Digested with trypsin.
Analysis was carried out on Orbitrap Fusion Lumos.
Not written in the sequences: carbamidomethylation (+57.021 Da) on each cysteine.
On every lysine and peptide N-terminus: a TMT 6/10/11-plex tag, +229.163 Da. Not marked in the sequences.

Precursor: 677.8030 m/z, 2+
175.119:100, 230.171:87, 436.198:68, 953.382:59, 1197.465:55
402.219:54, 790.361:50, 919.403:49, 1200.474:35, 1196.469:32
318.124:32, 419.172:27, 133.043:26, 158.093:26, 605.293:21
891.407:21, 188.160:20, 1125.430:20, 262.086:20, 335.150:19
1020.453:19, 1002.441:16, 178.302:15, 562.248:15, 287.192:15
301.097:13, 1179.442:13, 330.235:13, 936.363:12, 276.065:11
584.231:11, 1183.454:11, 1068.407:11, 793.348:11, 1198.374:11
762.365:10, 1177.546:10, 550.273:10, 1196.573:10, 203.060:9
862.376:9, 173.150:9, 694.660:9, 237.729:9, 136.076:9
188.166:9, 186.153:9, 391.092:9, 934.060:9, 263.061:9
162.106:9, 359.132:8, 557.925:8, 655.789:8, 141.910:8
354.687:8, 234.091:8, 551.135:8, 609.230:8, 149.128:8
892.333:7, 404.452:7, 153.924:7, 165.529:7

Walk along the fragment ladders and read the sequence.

A neutral mass of 1353.591 Da follows from the precursor at m/z 677.8030 with charge 2+.

We read the y series from the C-terminus, starting from water plus a proton (19.018):
y1 175.119: +156.101 = R
y2 335.150: +160.031 = C(+57.02)
y3 436.198: +101.048 = T
y? 793.348: +357.150 = a gap, not read here
y? 953.382: +160.034 = C(+57.02)
y? 1068.407: +115.025 = D
Delta mass, final y ion to intact peptide (MH+): 286.19 = G with the terminal +229.16

For the b series, read from the N-terminus and start from a proton (1.007):
b1 287.192: +286.185 = G with the terminal +229.16
b2 402.219: +115.027 = D
b3 562.248: +160.029 = C(+57.02)
b5 790.361: +228.113 = possibly D + L/I, or E + V, or M + P (order not shown)
b6 919.403: +129.042 = E
b7 1020.453: +101.050 = T
What remains between the final b ion and the whole peptide (MH+, less water)? 316.14 = possibly C(+57.02) + R (order not shown)

Combined: GDC[228.113 Da]ETCR. These steps give only the mass of each gap.

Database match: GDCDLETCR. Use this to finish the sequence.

228.113 = DL (calculated 228.111)
The whole peptide comes to 1353.586 Da, against 1353.591 measured.

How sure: 99%
Interpreted peaks: {"Imm-C(cam)": 133.043, "y1-NH3": 158.093, "y1": 175.119, "tag ion": 230.171, "int. TC-CO": 234.091, "int. TC": 262.086, "int. DC": 276.065, "b1": 287.192, "y2-NH3": 318.124, "y2": 335.150, "int. DCD": 391.092, "b2": 402.219, "y3-NH3": 419.172, "y3": 436.198, "b3": 562.248, "a5": 762.365, "b5": 790.361, "y6": 793.348, "a6": 891.407, "b6": 919.403, "y7-NH3": 936.363, "y7": 953.382, "b7-H2O": 1002.441, "b7": 1020.453, "y8": 1068.407}